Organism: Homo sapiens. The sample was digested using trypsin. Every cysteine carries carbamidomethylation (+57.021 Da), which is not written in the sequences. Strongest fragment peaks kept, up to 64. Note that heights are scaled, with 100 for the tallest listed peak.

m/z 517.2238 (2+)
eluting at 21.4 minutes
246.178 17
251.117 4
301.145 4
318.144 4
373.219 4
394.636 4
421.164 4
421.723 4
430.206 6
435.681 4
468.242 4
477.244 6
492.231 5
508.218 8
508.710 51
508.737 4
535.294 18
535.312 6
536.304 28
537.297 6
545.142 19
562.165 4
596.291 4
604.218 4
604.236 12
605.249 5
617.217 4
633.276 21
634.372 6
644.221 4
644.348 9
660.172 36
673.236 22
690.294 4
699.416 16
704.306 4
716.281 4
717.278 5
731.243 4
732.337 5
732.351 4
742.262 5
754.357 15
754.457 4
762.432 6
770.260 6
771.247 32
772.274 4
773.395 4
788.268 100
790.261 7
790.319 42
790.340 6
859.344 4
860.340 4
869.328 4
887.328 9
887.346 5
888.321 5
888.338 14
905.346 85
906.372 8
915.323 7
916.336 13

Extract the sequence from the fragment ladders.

The precursor sits at m/z 517.2238 with charge 2+, so the neutral mass is 1032.433 Da.

y ions, from the C-terminus, starting at water plus a proton (19.018):
y2 246.178: +227.160 = a gap that fits K + V (order open)
y? 604.236: +358.058 = unidentified residues
y? 790.319: +186.083 = W
y? 905.346: +115.027 = D
The gap from the last y ion to the whole peptide (MH+) is 128.09, which corresponds to K

b series, read from the N-terminus, beginning at a proton (1.007):
b? 430.206: +429.199 = unidentified residues
b? 673.236: +243.030 = Y(+79.97)
b? 788.268: +115.032 = D
b? 887.328: +99.060 = V
Remaining mass between the last b ion and MH+ - H2O: 128.10 = K

Calculated mass 1032.432 Da; matched peptide KDWY[Phospho]DVK.

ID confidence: very strong
Fragment annotation:
  246.178 y(2)
  394.636 b(5)++
  430.206 b(3)
  468.242 parent-H3PO4++
  508.218 parent-H2O++
  508.710 parent-NH3++
  545.142 internal DWY[Phospho]
  604.236 y(4)
  660.172 internal DWY[Phospho]D
  673.236 b(4)
  770.260 b(5)-H2O
  771.247 b(5)-NH3
  788.268 b(5)
  790.319 y(5)
  869.328 b(6)-H2O
  887.328 b(6)
  888.321 y(6)-NH3
  905.346 y(6)